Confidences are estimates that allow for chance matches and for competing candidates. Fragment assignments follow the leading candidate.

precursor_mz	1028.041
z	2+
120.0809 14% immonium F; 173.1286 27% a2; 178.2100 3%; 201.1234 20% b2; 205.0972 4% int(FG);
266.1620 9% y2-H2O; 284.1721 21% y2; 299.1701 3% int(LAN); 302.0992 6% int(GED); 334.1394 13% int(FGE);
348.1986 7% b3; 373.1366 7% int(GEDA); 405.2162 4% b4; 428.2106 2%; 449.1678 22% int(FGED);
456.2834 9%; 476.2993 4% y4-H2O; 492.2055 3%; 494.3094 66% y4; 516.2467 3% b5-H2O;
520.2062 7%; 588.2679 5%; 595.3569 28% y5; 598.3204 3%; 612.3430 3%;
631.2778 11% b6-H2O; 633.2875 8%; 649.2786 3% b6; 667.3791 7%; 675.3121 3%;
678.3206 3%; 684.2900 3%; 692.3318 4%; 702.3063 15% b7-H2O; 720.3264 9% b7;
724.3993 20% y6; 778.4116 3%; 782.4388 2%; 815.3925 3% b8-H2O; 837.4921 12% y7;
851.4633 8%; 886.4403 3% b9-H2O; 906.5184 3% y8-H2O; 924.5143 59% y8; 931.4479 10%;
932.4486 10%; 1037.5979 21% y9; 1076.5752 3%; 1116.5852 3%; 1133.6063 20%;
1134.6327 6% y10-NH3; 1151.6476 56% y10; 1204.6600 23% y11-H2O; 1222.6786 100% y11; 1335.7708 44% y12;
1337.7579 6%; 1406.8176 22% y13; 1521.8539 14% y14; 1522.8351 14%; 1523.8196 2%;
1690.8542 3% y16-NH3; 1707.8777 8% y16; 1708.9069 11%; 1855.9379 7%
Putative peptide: SIFGEDALANLSIETPLHK
Est. probability: 99%
Modified residues: none
Calculated mass: 2054.0684 Da
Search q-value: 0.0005
Observed mass: 2054.067 Da
Order taken from the database: S1-I2, P16-L17, H18-K19

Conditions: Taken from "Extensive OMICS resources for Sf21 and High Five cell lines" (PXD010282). Species listed for the study: Spodoptera frugiperda and Trichoplusia ni. Recorded for this sample: strain: High Five; material: cells; extract: tryptic peptides, high pH reversed-phase prefractionated; method: MaxQuant Andromeda peak list, HCD FTMS. Proteins were proteolysed with trypsin. Fragment m/z values are singly charged equivalents where a charge could be assigned, and as recorded otherwise.